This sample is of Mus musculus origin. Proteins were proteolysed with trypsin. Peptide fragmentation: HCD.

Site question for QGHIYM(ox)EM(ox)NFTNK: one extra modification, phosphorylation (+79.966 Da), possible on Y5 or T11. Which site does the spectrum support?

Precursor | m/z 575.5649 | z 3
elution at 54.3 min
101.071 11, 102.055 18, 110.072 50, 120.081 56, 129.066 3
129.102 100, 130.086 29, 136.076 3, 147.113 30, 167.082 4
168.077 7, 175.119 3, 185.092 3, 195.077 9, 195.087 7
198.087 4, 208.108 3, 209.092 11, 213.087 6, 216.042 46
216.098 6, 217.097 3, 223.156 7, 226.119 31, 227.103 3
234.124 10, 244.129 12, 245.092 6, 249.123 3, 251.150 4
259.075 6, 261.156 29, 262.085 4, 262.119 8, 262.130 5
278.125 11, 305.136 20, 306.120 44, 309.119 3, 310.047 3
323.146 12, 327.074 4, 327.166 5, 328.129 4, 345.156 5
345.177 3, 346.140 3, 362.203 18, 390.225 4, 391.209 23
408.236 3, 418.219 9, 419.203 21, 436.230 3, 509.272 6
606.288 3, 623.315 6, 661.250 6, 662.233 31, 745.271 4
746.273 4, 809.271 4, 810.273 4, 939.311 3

y3 at 362.203, y4 at 509.272 and y5 at 623.315 can be matched with the modification on Y5, but not with it on T11. The modification resides on Y5; written in full, QGHIY(ph)M(ox)EM(ox)NFTNK.

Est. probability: 99%
Assignments: 101.071 = a1, 102.055 = immonium E, 110.072 = immonium H, 120.081 = immonium F, 129.102 = y1-H2O, 130.086 = y1-NH3, 136.076 = immonium Y, 147.113 = y1, 168.077 = b2-H2O, 195.087 = int(GH), 198.087 = int(TN-H2O), 216.042 = immonium Y(ph), 216.098 = int(TN), 223.156 = int(HI-CO), 234.124 = int(NF-CO), 244.129 = y2-NH3, 249.123 = int(FT), 251.150 = int(HI), 261.156 = y2, 262.085 = int(M(ox)N), 262.119 = int(NF), 305.136 = b3-H2O, 306.120 = b3-NH3, 323.146 = b3, 345.177 = y3-NH3, 362.203 = y3, 408.236 = a4, 418.219 = b4-H2O, 419.203 = b4-NH3, 436.230 = b4, 509.272 = y4, 606.288 = y5-NH3, 623.315 = y5, 661.250 = b5-H2O, 662.233 = b5-NH3, 809.271 = b6-NH3